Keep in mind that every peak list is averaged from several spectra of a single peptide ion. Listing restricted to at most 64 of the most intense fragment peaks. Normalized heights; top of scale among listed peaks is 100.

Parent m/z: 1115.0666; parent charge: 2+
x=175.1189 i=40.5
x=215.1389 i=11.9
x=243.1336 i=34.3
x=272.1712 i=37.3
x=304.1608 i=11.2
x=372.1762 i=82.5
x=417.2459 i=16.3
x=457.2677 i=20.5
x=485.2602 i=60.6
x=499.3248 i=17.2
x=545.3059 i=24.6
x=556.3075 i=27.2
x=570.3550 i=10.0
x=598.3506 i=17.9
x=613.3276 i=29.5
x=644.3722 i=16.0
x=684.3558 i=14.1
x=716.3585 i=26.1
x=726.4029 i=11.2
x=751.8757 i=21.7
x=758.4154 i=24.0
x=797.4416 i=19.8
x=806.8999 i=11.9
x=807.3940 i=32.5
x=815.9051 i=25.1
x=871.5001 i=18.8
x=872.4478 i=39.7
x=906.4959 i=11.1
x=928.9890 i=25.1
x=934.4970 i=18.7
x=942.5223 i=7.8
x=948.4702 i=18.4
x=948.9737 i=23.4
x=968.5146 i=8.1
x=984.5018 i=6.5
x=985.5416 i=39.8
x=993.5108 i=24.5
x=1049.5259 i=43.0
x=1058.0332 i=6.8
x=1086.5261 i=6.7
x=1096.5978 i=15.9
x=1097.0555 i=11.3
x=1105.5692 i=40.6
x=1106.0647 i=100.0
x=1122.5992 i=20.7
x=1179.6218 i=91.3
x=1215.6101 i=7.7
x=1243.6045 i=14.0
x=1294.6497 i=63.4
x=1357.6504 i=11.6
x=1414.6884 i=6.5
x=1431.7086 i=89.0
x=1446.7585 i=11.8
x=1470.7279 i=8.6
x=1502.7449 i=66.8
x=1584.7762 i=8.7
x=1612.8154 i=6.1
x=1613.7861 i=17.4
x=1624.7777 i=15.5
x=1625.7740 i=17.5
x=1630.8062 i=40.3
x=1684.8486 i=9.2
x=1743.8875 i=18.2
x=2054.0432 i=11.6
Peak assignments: 175.1189 y1 +R | 304.1608 y2 +E | 417.2459 y3 +L | 545.3059 y4 +Q | 644.3722 y5 +V | 758.4154 y6 +N | 871.5001 y7 +L | 985.5416 y8 +N | 1122.5992 y9 +H | 1179.6218 y10 +G | 1294.6497 y11 +D | 1431.7086 y12 +H | 716.3585 y12 2+ | 1502.7449 y13 +A | 751.8757 y13 2+ | 243.1336 b2 +LE | 372.1762 b3 +E | 485.2602 b4 +I | 598.3506 b5 +I | 968.5146 y8-NH3 | 1105.5692 y9-NH3 | 1414.6884 y12-NH3 | 1613.7861 y14-H2O | 807.3940 y14-H2O 2+ | 1049.5259 y18-H2O 2+ | 215.1389 a2 | 457.2677 a4 | 570.3550 a5 | 1106.0647 precursor-H2O 2+
Candidates, best first:
  LEEIIQ(+0.98)AHDGHNLNVQLER, 99%
Bonds covered: 17 of 18

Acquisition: The biological source of the sample is Escherichia coli. Fragmentation: HCD.